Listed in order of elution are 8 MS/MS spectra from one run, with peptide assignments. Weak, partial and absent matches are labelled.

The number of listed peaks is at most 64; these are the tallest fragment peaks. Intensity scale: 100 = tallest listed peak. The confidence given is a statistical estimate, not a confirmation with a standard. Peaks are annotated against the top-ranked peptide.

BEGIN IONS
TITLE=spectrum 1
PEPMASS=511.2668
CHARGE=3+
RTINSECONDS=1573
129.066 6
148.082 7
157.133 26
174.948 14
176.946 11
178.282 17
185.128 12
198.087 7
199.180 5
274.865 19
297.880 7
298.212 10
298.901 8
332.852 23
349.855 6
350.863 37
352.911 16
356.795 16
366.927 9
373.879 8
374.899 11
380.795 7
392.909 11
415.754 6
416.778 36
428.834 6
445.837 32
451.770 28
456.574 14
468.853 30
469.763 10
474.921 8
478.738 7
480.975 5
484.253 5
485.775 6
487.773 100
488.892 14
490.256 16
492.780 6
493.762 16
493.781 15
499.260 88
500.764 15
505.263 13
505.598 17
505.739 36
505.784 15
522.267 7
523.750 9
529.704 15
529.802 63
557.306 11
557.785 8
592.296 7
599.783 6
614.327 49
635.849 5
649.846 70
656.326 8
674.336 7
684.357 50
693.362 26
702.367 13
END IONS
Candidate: none found

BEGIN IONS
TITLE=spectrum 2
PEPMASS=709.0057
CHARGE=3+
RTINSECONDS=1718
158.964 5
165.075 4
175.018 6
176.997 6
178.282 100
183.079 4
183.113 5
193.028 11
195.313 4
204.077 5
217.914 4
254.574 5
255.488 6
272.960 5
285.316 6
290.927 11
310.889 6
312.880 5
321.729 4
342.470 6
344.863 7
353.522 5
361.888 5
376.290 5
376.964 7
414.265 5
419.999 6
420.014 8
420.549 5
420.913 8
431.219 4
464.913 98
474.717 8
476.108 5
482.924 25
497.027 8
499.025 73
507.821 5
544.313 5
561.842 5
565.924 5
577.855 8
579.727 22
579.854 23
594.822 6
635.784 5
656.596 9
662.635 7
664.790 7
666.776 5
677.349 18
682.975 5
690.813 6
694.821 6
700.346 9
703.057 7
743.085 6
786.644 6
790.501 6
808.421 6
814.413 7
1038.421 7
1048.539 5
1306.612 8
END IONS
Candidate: unassigned

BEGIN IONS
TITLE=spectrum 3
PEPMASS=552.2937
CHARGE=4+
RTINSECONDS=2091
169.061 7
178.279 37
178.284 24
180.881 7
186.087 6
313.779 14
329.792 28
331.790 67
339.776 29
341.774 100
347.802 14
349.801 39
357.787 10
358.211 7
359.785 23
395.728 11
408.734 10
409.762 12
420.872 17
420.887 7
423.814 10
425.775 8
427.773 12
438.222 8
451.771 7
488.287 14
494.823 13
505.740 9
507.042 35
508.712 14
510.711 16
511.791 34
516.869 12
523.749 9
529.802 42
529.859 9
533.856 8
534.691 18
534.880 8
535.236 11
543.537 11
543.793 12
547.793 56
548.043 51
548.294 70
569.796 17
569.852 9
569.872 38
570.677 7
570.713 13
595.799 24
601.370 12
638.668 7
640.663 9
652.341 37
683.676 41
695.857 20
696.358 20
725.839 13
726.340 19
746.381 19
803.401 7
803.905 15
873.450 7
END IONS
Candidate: unassigned

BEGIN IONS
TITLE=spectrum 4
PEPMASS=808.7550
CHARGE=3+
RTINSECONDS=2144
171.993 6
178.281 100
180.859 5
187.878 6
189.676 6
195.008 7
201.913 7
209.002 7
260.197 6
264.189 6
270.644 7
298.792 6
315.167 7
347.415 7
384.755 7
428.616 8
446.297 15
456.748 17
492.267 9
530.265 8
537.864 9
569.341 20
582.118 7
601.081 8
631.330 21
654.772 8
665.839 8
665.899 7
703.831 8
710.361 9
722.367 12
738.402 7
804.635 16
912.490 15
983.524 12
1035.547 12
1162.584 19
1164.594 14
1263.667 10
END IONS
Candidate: none found

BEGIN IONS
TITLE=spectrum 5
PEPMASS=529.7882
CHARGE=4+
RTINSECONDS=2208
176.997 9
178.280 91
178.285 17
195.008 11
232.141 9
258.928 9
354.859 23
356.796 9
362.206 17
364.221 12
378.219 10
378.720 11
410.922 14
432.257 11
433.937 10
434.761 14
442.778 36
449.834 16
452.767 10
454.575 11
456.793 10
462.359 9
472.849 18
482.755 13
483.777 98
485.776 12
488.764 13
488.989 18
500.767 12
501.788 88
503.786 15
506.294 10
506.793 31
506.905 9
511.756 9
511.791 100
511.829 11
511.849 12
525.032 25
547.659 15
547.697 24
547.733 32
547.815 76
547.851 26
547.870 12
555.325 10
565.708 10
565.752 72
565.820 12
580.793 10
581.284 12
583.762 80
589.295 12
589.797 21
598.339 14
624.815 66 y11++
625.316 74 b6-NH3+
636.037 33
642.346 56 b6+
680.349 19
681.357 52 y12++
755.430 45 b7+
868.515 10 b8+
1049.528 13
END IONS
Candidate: NLTAIELILSEAALSESWR (0.60); else something else (0.40)

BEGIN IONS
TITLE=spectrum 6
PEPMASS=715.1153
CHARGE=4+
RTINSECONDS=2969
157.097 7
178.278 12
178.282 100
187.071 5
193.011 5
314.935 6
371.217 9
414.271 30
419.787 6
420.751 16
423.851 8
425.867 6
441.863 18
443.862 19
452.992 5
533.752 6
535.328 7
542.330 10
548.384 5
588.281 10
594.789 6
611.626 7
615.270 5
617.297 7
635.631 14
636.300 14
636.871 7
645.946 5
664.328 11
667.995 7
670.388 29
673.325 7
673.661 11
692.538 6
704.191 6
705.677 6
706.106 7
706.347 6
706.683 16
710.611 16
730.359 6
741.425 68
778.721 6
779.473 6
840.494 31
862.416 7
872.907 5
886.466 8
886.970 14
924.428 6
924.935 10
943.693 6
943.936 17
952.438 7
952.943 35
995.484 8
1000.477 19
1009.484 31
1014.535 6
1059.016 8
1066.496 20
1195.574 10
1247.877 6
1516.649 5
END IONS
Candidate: none found

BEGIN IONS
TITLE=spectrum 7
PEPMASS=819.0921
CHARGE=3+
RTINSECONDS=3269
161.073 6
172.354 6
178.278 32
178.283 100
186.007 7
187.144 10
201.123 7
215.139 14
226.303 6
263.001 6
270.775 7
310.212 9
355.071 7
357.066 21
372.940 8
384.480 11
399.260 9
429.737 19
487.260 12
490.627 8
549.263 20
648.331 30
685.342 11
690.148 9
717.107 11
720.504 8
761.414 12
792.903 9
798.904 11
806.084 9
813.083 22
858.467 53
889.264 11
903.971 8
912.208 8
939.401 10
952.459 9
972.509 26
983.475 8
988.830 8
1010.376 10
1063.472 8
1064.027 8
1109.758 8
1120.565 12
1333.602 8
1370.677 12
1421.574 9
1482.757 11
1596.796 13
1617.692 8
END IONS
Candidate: not identified

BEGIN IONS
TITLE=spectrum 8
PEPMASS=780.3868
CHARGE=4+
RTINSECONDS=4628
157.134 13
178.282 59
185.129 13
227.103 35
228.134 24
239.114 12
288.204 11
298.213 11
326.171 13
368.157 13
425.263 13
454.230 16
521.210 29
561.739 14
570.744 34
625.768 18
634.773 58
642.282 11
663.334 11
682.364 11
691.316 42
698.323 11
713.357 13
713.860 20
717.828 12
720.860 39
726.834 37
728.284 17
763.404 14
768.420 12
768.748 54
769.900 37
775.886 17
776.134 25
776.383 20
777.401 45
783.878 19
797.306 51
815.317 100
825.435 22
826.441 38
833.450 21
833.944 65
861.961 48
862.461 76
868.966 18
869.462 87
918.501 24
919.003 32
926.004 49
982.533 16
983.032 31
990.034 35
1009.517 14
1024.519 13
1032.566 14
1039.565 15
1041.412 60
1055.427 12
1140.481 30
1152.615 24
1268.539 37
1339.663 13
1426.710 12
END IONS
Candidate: no reliable match

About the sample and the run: Species: Bacillus subtilis subsp. subtilis str. 168. Cells crosslinked in suspension with DSSO, lysed; soluble proteome fractionated by protein SEC into pools; tryptic digestion; crosslinked peptides enriched by SCX and separated by peptide SEC; Orbitrap Fusion Lumos or Q Exactive HF LC-MS/MS. Conditions of this sample: strain: 168; material: cells, soluble proteome; treatment: in-cell crosslinking with DSSO; extract: crosslinked peptides enriched by cation exchange and size exclusion chromatography. Peptides were generated by digestion with trypsin. MS/MS acquired on Orbitrap Fusion Lumos.